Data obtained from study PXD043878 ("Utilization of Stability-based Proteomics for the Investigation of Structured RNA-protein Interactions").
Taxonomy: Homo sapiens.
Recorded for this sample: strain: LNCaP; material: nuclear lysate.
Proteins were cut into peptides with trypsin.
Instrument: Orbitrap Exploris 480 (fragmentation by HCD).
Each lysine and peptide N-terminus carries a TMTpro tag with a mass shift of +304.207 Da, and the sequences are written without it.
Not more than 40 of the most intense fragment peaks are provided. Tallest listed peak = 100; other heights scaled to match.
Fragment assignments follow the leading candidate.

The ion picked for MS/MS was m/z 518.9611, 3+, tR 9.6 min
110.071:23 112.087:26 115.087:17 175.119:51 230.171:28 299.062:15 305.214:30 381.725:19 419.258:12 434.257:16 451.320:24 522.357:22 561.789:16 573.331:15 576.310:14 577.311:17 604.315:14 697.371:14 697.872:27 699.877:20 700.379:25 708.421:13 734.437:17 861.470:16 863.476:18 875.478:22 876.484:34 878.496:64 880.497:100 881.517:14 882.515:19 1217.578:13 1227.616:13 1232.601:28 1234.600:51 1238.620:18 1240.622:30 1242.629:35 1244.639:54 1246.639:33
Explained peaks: 451.320 y(1) +K, 522.357 y(2) +A, 708.421 y(4) +GE, 434.257 b(1) +E, 573.331 b(2)-NH3, 112.087 imm R-NH3, 305.214 tag ion
Interpretation: ERQEGEAK
Conf.: 0.90
Protein: DNA repair protein RAD50 (RAD50, Q92878)
Residues the ladder does not order: R2-E4, G5-E6